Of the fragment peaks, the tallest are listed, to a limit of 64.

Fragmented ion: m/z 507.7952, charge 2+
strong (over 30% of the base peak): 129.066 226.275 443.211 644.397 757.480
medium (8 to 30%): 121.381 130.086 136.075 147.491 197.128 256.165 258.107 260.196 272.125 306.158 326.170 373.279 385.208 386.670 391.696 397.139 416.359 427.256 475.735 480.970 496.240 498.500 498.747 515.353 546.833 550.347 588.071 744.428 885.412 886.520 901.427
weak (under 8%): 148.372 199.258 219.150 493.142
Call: GAELEAALLK
ID confidence: 99%
Monoisotopic mass: 1013.5757 Da | Mass error: +0.1 ppm | Matched intensity: 50% | Bonds covered: 6 of 9 | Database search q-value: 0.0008
Peak identities:
129.066  b2+
130.086  y1-NH3+
256.165  internal AAL
258.107  b3+
260.196  y2+
272.125  internal EAA
373.279  y3+
385.208  internal LEAA
443.211  internal AELE
515.353  y5+
644.397  y6+
757.480  y7+
886.520  y8+

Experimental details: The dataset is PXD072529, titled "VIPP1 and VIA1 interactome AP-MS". Species listed for the study: Synechocystis sp. PCC 6803 and Chlamydomonas reinhardtii. Proteins were proteolysed with trypsin. MS2 fragmentation method: HCD.